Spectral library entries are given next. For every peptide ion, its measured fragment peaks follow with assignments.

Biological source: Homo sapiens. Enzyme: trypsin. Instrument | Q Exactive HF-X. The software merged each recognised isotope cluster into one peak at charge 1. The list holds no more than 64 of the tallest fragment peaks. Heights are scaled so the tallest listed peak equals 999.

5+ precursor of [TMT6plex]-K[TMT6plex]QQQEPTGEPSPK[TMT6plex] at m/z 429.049
1000.69 999; 230.17 987 <cleaved tag>; 1097.75 570
473.33 562 <y2>; 376.28 548 <y1>; 843.55 423 <b3>
110.07 391; 487.31 369; 1100.65 352 <b5>
102.06 313 <immonium E>; 860.57 283; 447.31 264
715.49 252 <b2>; 971.61 245 <b4>; 469.30 243
943.61 212 <a4>; 386.26 206; 815.55 187 <a3>
587.43 180 <b1>; 237.17 172 <y2(2+)>; 904.64 152
732.51 147; 616.35 137; 657.41 128 <y4>
1072.65 126 <a5>; 844.57 125; 175.12 125
313.24 125; 546.38 121; 598.34 114
441.30 106; 330.27 102; 570.35 102
687.49 94 <a2>; 385.17 92 <internal EPTG>; 452.32 87
1286.79 83; 359.03 81; 181.10 81
101.07 71 <immonium Q>; 157.13 70; 171.11 68
588.36 67; 455.32 66 <y2-H2O>; 227.10 65
199.11 64; 215.26 62; 1715.16 61
698.46 60 <b2-NH3>; 136.08 59; 1355.77 59 <b8>
234.13 58; 157.10 54; 1083.62 53 <b5-NH3>
238.12 53; 1298.75 49 <b7>; 209.09 46
500.30 45; 248.18 44; 240.10 44
357.18 42; 116.07 41; 559.43 41 <a1>
187.07 40
Estimated confidence: 99%

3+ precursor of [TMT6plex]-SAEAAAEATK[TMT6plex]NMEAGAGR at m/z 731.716
2194.15 999; 2038.02 450; 230.17 418 <cleaved tag>
1462.86 328; 2036.02 197; 431.24 127 <y5>
659.36 124 <b5>; 175.12 118 <y1>; 517.28 117 <b3>
1334.71 112 <y11>; 513.33 109; 2176.13 95
2016.22 94; 1998.21 90; 588.32 83 <b4>
317.20 81 <b1>; 859.44 79 <b7>; 376.28 72
1762.91 71 <b13>; 1676.86 69 <y15>; 1010.00 63
1964.98 61; 619.40 60; 544.37 58
1307.74 54; 844.47 48; 1876.95 47 <y17>
173.15 47; 388.24 47 <b2>; 158.09 47 <y1-NH3>
805.37 46 <y8>; 1502.82 43 <b11>; 176.16 41
1388.78 39 <b10>; 2034.23 39; 1263.67 39 <y10>
1891.97 38; 1806.91 37; 360.20 36 <y4>
244.09 36; 1362.84 35; 289.21 35 <a1>
215.11 35 <y2-NH3>; 102.06 34 <immonium E>; 930.48 33 <b8>
1980.20 32; 112.09 31 <immonium R-NH3>; 188.16 31
1884.90 31; 331.22 30; 489.29 30 <a3>
1879.89 29; 1304.73 29; 1535.79 28
691.32 28 <y7>; 2096.19 28; 360.25 28 <a2>
1834.95 28; 1485.90 27; 186.15 27
803.92 27; 2150.12 26; 2114.20 26
201.09 25
Estimated confidence: 99%

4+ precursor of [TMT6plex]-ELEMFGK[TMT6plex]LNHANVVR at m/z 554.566
110.07 999 <immonium H>; 601.34 819 <b3>; 1293.73 626 <b7>
230.17 621 <cleaved tag>; 1520.86 609 <b9>; 558.34 604 <y5>
120.08 537 <immonium F>; 487.30 428 <y4>; 175.12 413 <y1>
695.40 352 <y6>; 732.38 328 <b4>; 359.21 294 <b1>
472.30 279 <b2>; 104.05 205 <immonium M>; 1265.74 184 <a7>
1336.81 167 <y10>; 1492.86 162 <a9>; 1614.92 136 <y12>
1378.82 128; 415.29 127 <internal GK[TMT6plex]>; 257.16 125 <y2-NH3>
102.06 120 <immonium E>; 2199.23 116; 703.91 115 <b8(2+)>
562.36 110 <internal FGK[TMT6plex]>; 809.44 107 <y7>; 248.18 104
1483.88 96 <y11>; 186.09 96 <internal AN>; 1423.85 96
1658.92 95; 573.35 94 <a3>; 274.19 92 <y2>
1612.90 91; 331.22 88 <a1>; 775.39 88
285.16 84 <internal ANV>; 136.08 82; 158.09 82 <y1-NH3>
373.26 81 <y3>; 953.50 81; 214.21 79
470.27 73 <y4-NH3>; 1044.66 72; 444.30 69 <a2>
1319.78 69 <y10-NH3>; 642.41 67 <internal GK[TMT6plex]LN>; 1640.89 64 <b10-NH3>
879.45 60 <b5>; 1843.00 59 <b12>; 376.28 59
1476.85 56; 757.38 56; 186.12 54 <internal NV-CO>
2216.24 52; 1466.85 50 <y11-NH3>; 214.12 50 <internal NV>
209.10 48 <internal HA>; 1364.74 43; 1137.61 41
609.66 38; 235.08 37; 218.06 36
313.24 36
Estimated confidence: 99%